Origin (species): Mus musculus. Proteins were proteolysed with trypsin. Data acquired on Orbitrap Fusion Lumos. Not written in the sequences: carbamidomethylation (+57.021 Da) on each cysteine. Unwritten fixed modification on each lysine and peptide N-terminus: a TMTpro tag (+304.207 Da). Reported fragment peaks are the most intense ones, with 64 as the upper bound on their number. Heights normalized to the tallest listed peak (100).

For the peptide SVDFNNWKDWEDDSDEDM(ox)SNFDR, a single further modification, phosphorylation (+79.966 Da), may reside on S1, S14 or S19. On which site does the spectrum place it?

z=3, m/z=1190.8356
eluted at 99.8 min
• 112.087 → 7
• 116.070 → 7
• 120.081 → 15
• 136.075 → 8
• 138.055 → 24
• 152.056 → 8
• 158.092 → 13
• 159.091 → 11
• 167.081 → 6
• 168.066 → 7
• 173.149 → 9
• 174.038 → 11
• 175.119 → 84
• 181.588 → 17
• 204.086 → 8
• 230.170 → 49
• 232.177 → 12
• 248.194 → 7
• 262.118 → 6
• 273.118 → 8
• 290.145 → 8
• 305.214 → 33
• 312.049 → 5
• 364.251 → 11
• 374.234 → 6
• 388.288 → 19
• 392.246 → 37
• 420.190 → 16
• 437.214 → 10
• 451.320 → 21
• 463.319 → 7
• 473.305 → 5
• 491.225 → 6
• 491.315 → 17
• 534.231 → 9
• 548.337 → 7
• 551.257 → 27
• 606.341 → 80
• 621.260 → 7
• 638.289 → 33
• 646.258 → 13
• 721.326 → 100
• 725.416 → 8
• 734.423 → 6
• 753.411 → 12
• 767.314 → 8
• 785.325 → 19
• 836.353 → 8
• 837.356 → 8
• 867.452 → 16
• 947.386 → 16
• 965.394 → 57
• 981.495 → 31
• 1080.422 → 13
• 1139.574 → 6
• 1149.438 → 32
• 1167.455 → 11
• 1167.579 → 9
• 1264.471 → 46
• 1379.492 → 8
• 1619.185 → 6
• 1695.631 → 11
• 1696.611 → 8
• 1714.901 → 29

S14 is the modified position, so the peptide reads SVDFNNWKDWEDDS(ph)DEDM(ox)SNFDR. y(5) at 638.289 and y(6) at 785.325 can be explained by S14 but not by S19. Ion evidence (b(1) at 392.246, b(3) at 606.341 and b(6) at 981.495) fits S14, not S1.

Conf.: 0.99
Peak annotations: 112.087: R-NH3 immonium, 120.081: F immonium, 158.092: y(1)-NH3, 159.091: W immonium, 175.119: y(1), 262.118: int. FN, 273.118: y(2)-NH3, 290.145: y(2), 305.214: cleaved tag, 364.251: a(1), 392.246: b(1), 420.190: y(3)-NH3, 437.214: y(3), 463.319: a(2), 473.305: b(2)-H2O, 491.315: b(2), 534.231: y(4)-NH3, 548.337: int. KD, 551.257: y(4), 606.341: b(3), 621.260: y(5)-NH3, 638.289: y(5), 721.326: y(6)-CH4SO, 725.416: a(4), 753.411: b(4), 767.314: y(6)-H2O, 785.325: y(6), 836.353: y(7)-CH4SO, 837.356: y(7)-CH4SO M+1, 867.452: b(5), 965.394: y(8)-CH4SO, 981.495: b(6), 1080.422: y(9)-CH4SO, 1139.574: a(7), 1167.579: b(7), 1714.901: b(9)